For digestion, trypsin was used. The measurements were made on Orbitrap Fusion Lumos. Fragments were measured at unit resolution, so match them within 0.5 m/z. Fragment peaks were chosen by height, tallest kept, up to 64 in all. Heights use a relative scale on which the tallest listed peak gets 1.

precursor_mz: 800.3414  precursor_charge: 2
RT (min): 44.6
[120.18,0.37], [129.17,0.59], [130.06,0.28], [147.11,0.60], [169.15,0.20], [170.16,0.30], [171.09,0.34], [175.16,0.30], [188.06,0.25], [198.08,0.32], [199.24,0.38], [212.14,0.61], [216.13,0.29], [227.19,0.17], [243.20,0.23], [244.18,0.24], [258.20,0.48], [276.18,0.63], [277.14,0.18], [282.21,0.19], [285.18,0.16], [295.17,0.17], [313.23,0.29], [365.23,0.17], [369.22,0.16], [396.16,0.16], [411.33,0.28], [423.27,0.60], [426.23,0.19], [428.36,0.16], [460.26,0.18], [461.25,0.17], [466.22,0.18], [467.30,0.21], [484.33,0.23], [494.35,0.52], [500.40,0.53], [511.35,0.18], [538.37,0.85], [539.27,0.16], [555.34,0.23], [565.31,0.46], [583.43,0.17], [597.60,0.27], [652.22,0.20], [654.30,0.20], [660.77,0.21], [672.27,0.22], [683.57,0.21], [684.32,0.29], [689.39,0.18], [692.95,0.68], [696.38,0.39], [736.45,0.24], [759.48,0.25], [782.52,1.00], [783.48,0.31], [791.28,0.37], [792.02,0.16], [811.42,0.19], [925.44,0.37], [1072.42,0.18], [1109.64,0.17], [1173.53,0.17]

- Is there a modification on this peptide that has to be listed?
  Yes, record oxidation on M6.

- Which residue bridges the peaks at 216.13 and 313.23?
  Here the gap is 97.10, a match for proline (P) with its residue mass of 97.05.

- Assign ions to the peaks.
  147.11 = y1; 276.18 = y2; 423.27 = y3; 494.35 = y4; 565.31 = y5; 696.38 = y6; 811.42 = y7; 925.44 = y8; 1072.42 = y9; 1173.53 = y10; 692.95 = y12^2+; 736.45 = y13^2+; 216.13 = b2; 313.23 = b3; 129.17 = y1-18; 258.20 = y2-18; 198.08 = b2-18; 295.17 = b3-18; 188.06 = a2; 285.18 = a3; 791.28 = parent-18^2+; 120.18 = immonium F

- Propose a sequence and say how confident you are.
  - QSPNTM(+15.99)NDMAAFEK	very high

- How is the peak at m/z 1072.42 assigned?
  At m/z 1072.42: y9, corresponding to the last 9 residues (MNDMAAFEK), charge 1+.

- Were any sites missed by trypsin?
  There are none.

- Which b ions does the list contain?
  b2 and b3.